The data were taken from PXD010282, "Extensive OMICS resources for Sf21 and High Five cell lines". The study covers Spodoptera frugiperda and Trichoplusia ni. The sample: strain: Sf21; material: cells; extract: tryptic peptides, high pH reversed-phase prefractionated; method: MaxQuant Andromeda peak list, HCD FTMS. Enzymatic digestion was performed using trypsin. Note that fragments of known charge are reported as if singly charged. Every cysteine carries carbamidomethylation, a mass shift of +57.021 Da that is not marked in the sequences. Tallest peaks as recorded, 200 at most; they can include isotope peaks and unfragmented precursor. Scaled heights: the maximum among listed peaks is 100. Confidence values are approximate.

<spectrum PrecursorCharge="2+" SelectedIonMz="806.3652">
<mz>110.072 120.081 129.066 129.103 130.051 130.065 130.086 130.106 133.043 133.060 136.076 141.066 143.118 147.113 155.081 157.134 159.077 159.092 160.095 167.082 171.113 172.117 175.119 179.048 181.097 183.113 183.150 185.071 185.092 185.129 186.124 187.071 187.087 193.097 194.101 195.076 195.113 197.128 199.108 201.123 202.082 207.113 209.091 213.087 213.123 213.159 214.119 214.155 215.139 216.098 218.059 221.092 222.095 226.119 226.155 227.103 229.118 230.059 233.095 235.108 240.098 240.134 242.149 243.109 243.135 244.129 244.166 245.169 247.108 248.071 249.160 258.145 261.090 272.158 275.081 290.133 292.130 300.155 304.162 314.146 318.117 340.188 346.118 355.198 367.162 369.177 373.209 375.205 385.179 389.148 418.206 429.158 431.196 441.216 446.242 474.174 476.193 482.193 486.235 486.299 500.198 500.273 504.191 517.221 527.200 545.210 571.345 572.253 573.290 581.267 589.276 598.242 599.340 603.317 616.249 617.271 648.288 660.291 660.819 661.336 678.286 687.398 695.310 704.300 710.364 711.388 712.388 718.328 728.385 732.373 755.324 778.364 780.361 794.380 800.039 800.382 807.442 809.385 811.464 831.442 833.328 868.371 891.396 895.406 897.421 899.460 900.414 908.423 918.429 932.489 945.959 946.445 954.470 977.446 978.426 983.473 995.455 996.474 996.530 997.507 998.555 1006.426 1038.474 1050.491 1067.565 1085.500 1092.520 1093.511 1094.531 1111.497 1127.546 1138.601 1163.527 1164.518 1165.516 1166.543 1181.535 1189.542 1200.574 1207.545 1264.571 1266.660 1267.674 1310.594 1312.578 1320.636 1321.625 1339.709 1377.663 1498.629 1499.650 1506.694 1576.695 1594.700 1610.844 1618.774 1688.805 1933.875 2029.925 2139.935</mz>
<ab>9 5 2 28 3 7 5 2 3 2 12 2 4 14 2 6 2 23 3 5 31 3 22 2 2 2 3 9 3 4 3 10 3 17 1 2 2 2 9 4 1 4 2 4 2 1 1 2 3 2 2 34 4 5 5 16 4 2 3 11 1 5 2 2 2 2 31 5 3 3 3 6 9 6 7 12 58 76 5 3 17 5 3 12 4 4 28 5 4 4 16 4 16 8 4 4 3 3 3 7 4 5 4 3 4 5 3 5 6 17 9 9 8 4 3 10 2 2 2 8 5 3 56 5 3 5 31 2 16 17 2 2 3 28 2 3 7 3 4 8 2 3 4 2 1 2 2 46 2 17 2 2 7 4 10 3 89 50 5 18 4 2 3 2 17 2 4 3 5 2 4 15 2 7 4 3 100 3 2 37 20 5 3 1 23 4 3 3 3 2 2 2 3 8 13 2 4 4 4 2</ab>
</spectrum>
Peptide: LGEMWSNVNYNER
Posterior probability: 99%
Alternatives: none found
Mods: none | Elemental formula: C69H102N20O23S | Calculated monoisotopic mass: 1610.7147 Da | Matched intensity: 39% | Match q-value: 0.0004 | Observed mass: 1610.716 Da | Stretches of unproven order: none
Ion assignments:
136.08 → immonium Y
143.12 → a2
159.08 → GE-CO internal
159.09 → immonium W
160.10 → immonium W isotope
171.11 → b2
172.12 → b2 isotope
175.12 → y1
186.12 → NV-CO internal
187.07 → GE internal
202.08 → SN internal
214.12 → NV internal
233.10 → EM-CO internal
261.09 → EM internal
272.16 → a3
300.16 → b3
304.16 → y2
418.21 → y3
431.20 → b4
504.19 → GEMW internal
581.27 → y4
617.27 → b5
678.29 → y5-NH3
695.31 → y5
794.38 → y6
891.40 → y7-NH3
908.42 → y7
977.45 → y8-H2O
978.43 → y8-NH3
995.46 → y8
1163.53 → y9-H2O
1164.52 → y9-NH3
1165.52 → y9-NH3 isotope
1181.54 → y9
1312.58 → y10
1498.63 → y12